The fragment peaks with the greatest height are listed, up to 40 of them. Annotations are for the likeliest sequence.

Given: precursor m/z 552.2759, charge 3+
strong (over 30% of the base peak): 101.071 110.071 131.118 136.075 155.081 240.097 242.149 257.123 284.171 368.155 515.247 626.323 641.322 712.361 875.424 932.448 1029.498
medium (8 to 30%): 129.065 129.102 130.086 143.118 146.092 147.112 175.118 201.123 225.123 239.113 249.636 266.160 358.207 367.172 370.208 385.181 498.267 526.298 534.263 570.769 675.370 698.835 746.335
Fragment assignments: 136.075 = immonium Y; 1029.498 = y9; 712.361 = y6; 242.149 = b2; 284.171 = y2; 932.448 = y8; 515.247 = y9^2; 257.123 = internal-QQ; 101.071 = immonium Q; 110.071 = immonium H; 641.322 = y5; 875.424 = y7; 155.081 = internal-PG; 626.323 = b5; 526.298 = y4; 147.112 = y1; 370.208 = b3; 385.181 = internal-QQQ; 498.267 = b4; 225.123 = b2-NH3; 266.160 = y2-H2O; 129.102 = y1-H2O; 570.769 = y10-NH3^2; 130.086 = y1-NH3
Assignment: IQQQQPGYADLEHK 0.99
Mods: none; Formula: C72H111N21O24; Calculated monoisotopic mass: 1653.8111 Da; Cleavages seen: 11 of 13; Residues whose order the peaks leave open: I1-Q2, L11-E12

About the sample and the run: enzyme=trypsin. Note that fragmentation was by HCD.